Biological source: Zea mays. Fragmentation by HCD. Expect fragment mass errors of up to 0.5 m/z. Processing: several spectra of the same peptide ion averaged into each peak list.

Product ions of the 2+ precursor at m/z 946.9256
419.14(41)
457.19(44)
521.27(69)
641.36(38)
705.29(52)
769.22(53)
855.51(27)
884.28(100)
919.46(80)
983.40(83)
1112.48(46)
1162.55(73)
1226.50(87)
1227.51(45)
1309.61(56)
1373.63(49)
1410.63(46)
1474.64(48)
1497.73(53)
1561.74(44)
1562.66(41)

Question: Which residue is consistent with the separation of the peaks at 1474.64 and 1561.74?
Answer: The difference is 87.10, which corresponds to serine (S), residue mass 87.03.

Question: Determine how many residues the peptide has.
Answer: Residue count: 16.

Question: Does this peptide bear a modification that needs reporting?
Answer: Yes. Modification list: oxidation on M2, oxidation on M11 and oxidation on M15.

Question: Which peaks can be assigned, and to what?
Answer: 419.14 b(4), 521.27 y(4), 769.22 y(6), 884.28 y(7), 983.40 y(8), 1112.48 y(9), 1226.50 y(10), 1227.51 y(10) 13C, 1373.63 y(11), 1474.64 y(12), 1561.74 y(13), 1562.66 y(13) 13C

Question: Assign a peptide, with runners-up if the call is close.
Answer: AM(ox)LSTFNEVDM(ox)TNLM(ox)K, secure

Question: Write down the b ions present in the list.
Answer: b4.

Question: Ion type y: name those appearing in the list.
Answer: y4, y6, y7, y8, y9, y10, y11, y12 and y13.

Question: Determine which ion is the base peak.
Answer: The annotation at m/z 884.28 is y(7), which stands for the last 7 residues (DMTNLMK), charge 1+.